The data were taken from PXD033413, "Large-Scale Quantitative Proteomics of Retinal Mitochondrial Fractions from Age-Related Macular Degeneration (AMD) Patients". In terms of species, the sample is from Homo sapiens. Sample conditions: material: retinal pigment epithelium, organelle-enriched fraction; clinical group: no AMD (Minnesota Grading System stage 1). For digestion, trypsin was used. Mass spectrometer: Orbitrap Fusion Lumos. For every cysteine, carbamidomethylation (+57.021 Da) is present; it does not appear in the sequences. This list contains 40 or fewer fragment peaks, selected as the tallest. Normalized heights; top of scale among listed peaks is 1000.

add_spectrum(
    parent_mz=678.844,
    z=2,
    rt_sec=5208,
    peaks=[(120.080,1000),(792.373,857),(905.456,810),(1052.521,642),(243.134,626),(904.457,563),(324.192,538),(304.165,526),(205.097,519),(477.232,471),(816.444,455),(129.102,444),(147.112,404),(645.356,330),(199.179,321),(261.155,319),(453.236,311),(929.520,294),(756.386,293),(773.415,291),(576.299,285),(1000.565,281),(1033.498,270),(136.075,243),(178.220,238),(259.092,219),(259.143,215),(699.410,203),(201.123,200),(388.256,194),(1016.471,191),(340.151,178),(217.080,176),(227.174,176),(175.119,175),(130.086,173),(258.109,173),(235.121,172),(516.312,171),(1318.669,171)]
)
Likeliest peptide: (pyro)-QVLEMQEQLQK
How sure: high
Modified residues: cyclisation to pyroglutamate on the N-terminus
Monoisotopic mass: 1355.6755 Da
Matched intensity: 30%
Bond coverage: 7 of 10
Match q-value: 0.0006
Protein's organism: Homo sapiens
Measured neutral mass: 1355.673 Da
Fragment annotation:
y1: 147.112
y3: 388.256
y4: 516.312
y5: 645.356
y6: 773.415
y7: 904.457
y8: 1033.498
b3: 324.192
b4: 453.236
y1-H2O: 129.102
y1-NH3: 130.086
y6-NH3: 756.386
y8-NH3: 1016.471
Another precursor seems to contribute: FGVFLSEVSENK (2+), giving b2 205.097, y2 261.155, b3 304.165, y4 477.232, y5 576.299, y7 792.373, y8 905.456, y9 1052.521